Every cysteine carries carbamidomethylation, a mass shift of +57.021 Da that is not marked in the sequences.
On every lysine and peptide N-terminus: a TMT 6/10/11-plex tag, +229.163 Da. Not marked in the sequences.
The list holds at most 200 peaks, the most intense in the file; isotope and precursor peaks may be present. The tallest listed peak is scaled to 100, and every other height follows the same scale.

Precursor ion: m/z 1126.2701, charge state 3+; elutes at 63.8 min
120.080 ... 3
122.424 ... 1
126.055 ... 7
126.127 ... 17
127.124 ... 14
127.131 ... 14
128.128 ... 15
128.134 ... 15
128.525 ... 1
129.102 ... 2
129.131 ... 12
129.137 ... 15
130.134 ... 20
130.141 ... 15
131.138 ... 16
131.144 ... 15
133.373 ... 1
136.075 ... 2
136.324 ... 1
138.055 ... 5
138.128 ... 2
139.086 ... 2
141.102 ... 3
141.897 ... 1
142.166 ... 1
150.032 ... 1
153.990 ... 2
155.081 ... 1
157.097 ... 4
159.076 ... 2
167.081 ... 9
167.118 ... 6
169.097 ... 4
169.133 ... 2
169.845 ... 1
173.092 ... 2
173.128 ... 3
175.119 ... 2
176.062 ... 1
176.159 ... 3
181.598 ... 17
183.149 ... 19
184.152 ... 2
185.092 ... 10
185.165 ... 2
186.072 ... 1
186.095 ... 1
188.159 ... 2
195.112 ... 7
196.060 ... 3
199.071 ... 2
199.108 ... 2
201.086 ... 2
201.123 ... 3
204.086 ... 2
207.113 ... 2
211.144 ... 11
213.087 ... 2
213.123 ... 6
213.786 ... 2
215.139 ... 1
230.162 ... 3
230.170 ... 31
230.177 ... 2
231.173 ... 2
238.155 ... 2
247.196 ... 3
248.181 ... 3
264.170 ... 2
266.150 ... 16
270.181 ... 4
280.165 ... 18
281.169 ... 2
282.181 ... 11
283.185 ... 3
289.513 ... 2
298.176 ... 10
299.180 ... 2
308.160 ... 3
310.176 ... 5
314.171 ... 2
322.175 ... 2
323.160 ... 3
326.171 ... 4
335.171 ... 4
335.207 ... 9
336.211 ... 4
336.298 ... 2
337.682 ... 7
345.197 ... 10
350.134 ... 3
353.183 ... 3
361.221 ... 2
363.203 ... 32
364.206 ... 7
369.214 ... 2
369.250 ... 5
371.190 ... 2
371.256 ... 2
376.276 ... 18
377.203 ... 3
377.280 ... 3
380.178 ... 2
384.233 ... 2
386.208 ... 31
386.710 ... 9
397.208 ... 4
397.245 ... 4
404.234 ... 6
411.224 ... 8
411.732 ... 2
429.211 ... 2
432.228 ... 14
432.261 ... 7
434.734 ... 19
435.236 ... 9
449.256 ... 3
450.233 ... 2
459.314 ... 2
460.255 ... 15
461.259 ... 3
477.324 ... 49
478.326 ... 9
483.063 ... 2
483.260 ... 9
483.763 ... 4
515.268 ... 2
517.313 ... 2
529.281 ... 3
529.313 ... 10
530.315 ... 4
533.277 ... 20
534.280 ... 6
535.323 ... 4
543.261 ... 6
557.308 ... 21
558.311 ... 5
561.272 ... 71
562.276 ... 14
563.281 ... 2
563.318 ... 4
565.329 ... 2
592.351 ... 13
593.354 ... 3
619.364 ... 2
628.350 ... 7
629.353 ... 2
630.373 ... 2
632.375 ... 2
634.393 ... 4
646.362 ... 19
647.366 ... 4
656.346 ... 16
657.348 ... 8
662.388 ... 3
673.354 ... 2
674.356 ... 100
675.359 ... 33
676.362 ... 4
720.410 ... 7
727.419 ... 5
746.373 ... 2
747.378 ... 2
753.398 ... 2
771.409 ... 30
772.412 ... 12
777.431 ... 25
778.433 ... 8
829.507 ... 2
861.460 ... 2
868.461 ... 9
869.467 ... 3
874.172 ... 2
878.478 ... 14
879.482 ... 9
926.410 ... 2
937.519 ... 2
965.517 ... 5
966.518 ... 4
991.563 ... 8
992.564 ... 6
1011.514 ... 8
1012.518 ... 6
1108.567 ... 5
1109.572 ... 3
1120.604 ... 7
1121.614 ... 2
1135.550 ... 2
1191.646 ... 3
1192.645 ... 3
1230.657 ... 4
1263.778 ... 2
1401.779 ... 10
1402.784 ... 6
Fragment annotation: 120.080 (imm. F), 126.127 (reporter), 127.124 (reporter), 127.131 (reporter), 128.128 (reporter), 128.134 (reporter), 129.131 (reporter), 129.137 (reporter), 130.134 (reporter), 130.141 (reporter), 131.138 (reporter), 131.144 (reporter), 141.102 (int PA-CO), 157.097 (int PS-CO), 159.076 (int TG), 167.081 (int PS-H2O), 167.118 (int PP-CO), 169.097 (int PA), 173.092 (int AE-CO), 173.128 (int SL-CO), 183.149 (int LP-CO), 184.152 (int LP-CO iso1), 185.092 (int PS), 186.095 (int PS iso1), 195.112 (int PP), 201.086 (int AE), 201.123 (int SL), 211.144 (int LP), 213.087 (int DP), 215.139 (int LT), 230.162 (y2-H2O 2+), 230.170 (intact tag), 231.173 (intact tag iso1), 266.150 (int PPA), 280.165 (int PSL-H2O), 281.169 (int PSL-H2O iso1), 282.181 (int PLA), 283.185 (int PLA iso1), 298.176 (int PSL), 299.180 (int PSL iso1), 314.171 (int LAE), 326.171 (int DPL), 345.197 (b1), 350.134 (int SFD), 353.183 (int PAPS), 363.203 (int PPPA), 364.206 (int PPPA iso1), 369.214 (int APSL), 376.276 (y1), 377.280 (y1 iso1), 397.208 (int DPLA), 397.245 (int PSLV), 404.234 (a2), 411.224 (int PLAE), 432.228 (b2), 450.233 (int PPAPS), 459.314 (y2-H2O), 460.255 (int PPPPA), 461.259 (int PPPPA iso1), 477.324 (y2), 478.326 (y2 iso1), 533.277 (a3), 534.280 (a3 iso1), 543.261 (b3-H2O), 557.308 (int PPPPPA), 558.311 (int PPPPPA iso1), 561.272 (b3), 562.276 (b3 iso1), 563.281 (b3 iso2), 563.318 (int PPAPSL), 592.351 (y3), 593.354 (y3 iso1), 646.362 (a4), 647.366 (a4 iso1), 656.346 (b4-H2O), 657.348 (b4-H2O iso1), 674.356 (b4), 675.359 (b4 iso1), 676.362 (b4 iso2), 720.410 (y4), 753.398 (b5-H2O), 771.409 (b5), 772.412 (b5 iso1), 777.431 (y5), 778.433 (y5 iso1), 868.461 (b6), 869.467 (b6 iso1), 878.478 (y6), 879.482 (y6 iso1), 937.519 (a7), 965.517 (b7), 966.518 (b7 iso1), 991.563 (y7), 992.564 (y7 iso1), 1120.604 (y8), 1121.614 (y8 iso1), 1191.646 (y9), 1192.645 (y9 iso1), 1230.657 (b10), 1401.779 (y11), 1402.784 (y11 iso1)
First choice: DSELPPPPPAPSLVSFDPLAELTGQDTK - 99%
Modifications: only the fixed ones
Elemental formula: C147[13C]8H244N32[15N]2O49
Share of listed intensity explained: 76%
Bond coverage: 18 of 27
Protein: TNFAIP3-interacting protein 1 (Tnip1, A6HEJ9)
Protein positions: 70-97
Taxon: Rattus norvegicus
Measured neutral mass: 3375.788 Da

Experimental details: Organism(s): Rattus norvegicus. Recorded for this sample: material: whole brain. Protease: trypsin. The instrument was Orbitrap Fusion, and the fragmentation method was HCD.